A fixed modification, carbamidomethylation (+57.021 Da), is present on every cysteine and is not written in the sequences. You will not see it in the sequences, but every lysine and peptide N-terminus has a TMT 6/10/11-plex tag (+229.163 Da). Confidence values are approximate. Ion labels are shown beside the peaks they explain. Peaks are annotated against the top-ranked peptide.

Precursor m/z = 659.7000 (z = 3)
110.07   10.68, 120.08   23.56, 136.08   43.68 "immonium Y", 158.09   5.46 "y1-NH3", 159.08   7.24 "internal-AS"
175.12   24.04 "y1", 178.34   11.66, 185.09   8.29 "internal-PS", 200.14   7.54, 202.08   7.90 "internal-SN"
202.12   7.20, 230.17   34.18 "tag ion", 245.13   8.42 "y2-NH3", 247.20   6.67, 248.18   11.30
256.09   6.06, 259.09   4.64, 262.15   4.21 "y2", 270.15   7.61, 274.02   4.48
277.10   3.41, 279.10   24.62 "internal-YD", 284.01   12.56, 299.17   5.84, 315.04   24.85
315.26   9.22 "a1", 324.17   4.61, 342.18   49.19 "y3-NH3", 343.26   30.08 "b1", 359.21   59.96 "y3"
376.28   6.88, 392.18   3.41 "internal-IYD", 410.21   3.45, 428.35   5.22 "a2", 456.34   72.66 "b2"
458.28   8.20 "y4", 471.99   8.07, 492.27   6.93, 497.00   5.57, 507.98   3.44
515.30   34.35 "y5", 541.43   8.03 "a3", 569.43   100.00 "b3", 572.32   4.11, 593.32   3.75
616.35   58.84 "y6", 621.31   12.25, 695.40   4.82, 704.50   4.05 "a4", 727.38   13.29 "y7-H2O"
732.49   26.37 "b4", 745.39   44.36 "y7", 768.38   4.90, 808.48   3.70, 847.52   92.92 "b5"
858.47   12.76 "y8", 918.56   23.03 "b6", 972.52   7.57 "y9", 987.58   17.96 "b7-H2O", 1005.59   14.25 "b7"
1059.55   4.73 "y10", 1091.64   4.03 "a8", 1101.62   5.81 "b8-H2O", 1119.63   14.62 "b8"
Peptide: LLIYDASNLETGVPSR (prob. 0.99)
Modifications: only the fixed ones
Chemical formula: C85[13C]4H146N21[15N]O28
Monoisotopic mass: 1976.0781 Da
Precursor error: +0.0 ppm
Bonds covered: 15 of 15
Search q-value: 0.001
Taxon: Homo sapiens
Neutral mass: 1976.078 Da

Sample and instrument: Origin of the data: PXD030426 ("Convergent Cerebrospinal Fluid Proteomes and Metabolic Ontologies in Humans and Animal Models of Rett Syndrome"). Species listed for the study: Homo sapiens and Rattus norvegicus. The study compares proteomes of wild type and Mecp2 knockout rat cortex, hippocampus and cerebrospinal fluid at postnatal day 25, cerebrospinal fluid of Rett syndrome patients before and after recombinant IGF-1 treatment, and LUHMES neurons carrying Mecp2 knockout or disease-associated point mutations. Tissue and cell samples were TMT-labelled; cerebrospinal fluid was measured label-free. Only two TMT pooled runs are deposited here. The protease used was trypsin. Spectra from Orbitrap Fusion Lumos, fragmentation method HCD.